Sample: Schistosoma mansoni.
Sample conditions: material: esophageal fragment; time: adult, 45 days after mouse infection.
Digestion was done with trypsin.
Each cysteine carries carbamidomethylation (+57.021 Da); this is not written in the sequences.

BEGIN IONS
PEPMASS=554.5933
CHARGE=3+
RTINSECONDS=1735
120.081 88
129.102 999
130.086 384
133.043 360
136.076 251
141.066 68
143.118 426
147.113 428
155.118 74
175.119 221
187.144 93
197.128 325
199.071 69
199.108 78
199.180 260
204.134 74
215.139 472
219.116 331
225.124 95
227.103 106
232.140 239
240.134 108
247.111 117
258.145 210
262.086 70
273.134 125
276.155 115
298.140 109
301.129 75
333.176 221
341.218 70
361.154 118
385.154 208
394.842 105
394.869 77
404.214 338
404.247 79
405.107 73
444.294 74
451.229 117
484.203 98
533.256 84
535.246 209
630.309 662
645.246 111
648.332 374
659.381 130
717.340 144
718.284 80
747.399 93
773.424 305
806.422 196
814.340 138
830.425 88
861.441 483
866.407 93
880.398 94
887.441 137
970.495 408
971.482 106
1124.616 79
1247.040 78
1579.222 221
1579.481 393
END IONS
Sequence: ELCEDKGLSPEAADK, confident, 99%
Calculated monoisotopic mass: 1660.7614 Da
Precursor mass error: -2.0 ppm
Backbone bonds with an ion: 8 of 14
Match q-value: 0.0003
Residues whose order the peaks leave open: E1-K6, A13-D14
Identified fragments: 147.113 y(1), 333.176 y(3), 404.214 y(4), 533.256 y(5), 630.309 y(6), 717.340 y(7), 830.425 y(8), 887.441 y(9), 129.102 y(1)-H2O, 130.086 y(1)-NH3, 225.124 b(2)-H2O, 385.154 b(3)-H2O, 814.340 b(7)-H2O, 215.139 a(2), 240.134 int(GLS-H2O), 258.145 int(GLS), 298.140 int(PEA), 405.107 int(CED), 484.203 int(PEAAD), 133.043 immonium C(cam)